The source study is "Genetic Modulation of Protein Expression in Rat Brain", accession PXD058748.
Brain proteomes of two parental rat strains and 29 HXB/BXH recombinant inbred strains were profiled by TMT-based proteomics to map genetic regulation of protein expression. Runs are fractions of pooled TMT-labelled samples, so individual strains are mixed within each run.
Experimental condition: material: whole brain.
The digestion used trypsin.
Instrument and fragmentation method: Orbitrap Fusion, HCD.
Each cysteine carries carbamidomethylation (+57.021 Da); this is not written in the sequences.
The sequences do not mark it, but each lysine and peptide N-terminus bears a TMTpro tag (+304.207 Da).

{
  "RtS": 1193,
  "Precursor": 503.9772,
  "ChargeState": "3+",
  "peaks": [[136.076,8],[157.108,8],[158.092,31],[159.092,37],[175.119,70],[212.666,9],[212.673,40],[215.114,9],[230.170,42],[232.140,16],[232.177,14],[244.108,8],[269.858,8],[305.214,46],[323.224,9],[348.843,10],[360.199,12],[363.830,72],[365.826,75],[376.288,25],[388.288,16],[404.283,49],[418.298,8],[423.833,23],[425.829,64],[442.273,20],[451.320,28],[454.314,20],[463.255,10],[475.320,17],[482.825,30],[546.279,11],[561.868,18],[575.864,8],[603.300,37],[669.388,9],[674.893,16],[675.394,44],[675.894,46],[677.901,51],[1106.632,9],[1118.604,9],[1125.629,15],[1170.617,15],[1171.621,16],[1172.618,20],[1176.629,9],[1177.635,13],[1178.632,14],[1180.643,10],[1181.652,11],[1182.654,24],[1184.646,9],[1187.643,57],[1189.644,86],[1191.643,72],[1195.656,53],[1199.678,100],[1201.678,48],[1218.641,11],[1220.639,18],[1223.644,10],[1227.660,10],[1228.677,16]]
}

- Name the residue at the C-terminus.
  R (arginine).

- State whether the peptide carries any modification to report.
  No, none to report.

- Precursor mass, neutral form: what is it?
  1508.910 Da, where the mass equals 3 times (m/z − 1.00728).

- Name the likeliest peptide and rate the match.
    VAKGWQGR [0.99]

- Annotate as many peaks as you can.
  - y(1), 175.119
- b(1), 404.283
- tag ion, 305.214
- immonium W, 159.092
- y(5), 603.300
- y(1)-NH3, 158.092
- b(4)^2, 482.825
- a(1), 376.288
- b(3)^2, 454.314
- b(2), 475.320
- y(2), 232.140
- y(3), 360.199
- y(4), 546.279
- y(7), 1106.632
- y(2)-NH3, 215.114
- y(1)-H2O, 157.108
- b(5)^2, 575.864

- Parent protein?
  Neurocan core protein (Ncan, P55067), residues 102 to 109.